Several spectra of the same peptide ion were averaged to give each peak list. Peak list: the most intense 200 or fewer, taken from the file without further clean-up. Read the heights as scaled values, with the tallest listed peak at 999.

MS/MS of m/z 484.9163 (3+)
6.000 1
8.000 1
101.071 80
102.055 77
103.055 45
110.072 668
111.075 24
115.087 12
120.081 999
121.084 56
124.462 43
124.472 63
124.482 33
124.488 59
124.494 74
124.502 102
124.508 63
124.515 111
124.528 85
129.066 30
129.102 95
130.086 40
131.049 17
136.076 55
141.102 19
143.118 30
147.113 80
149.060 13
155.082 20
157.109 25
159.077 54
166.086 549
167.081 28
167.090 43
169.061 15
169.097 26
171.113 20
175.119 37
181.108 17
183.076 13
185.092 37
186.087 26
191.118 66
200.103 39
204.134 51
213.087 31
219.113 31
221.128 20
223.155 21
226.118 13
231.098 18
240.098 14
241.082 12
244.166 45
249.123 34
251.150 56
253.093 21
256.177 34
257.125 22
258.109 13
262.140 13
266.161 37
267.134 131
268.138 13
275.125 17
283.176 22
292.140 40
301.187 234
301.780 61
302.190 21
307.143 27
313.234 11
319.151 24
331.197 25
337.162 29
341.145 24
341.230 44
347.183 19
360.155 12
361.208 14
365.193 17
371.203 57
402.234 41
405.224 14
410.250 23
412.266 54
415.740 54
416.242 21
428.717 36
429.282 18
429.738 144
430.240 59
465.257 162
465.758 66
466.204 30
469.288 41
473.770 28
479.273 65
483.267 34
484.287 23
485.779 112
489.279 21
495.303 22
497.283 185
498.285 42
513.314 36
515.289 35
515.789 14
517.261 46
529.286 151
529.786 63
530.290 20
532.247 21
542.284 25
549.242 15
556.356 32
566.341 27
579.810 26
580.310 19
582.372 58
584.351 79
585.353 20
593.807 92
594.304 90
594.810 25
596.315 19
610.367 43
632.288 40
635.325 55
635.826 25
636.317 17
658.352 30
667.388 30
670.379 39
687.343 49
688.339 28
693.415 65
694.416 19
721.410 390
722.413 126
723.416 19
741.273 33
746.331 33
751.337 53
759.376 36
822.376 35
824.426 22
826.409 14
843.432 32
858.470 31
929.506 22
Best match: RAIATAHHAQETF
Confidence: high
Modifications: none
Formula: C63H97N21O19
Calculated mass: 1451.7270 Da
Protein: Anthranilate synthase component 1 (trpE, P00895)
Location: 508-520
Ions assigned:
- imm(Q), 101.071
- imm(E), 102.055
- imm(H), 110.072
- imm(H)+i, 111.075
- imm(F), 120.081
- imm(F)+i, 121.084
- y1, 166.086
- y1+i, 167.090
- int AQ, 200.103
- int ET-H2O, 213.087
- int ET, 231.098
- int QE-H2O, 240.098
- y2-H2O, 249.123
- int QE, 258.109
- y2, 267.134
- y2+i, 268.138
- int HH, 275.125
- a3, 313.234
- int HAQ, 337.162
- b3, 341.230
- b7^2, 361.208
- b4, 412.266
- b8^2, 429.738
- b8^2+i, 430.240
- b9^2, 465.257
- b9^2+i, 465.758
- int HAQE, 466.204
- b5-H2O, 495.303
- b5, 513.314
- b10^2, 529.286
- b10^2+i, 529.786
- b10^2+2i, 530.290
- a6, 556.356
- b6-H2O, 566.341
- b6, 584.351
- b6+i, 585.353
- b11^2, 593.807
- b11^2+i, 594.304
- b11^2+2i, 594.810
- b12-H2O^2, 635.325
- b12-H2O^2+i, 635.826
- b12-H2O^2+2i, 636.317
- a7, 693.415
- a7+i, 694.416
- b7, 721.410
- b7+i, 722.413
- b7+2i, 723.416
- b8, 858.470
- b9, 929.506

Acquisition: Biological source: Escherichia coli. MS/MS fragmentation: HCD.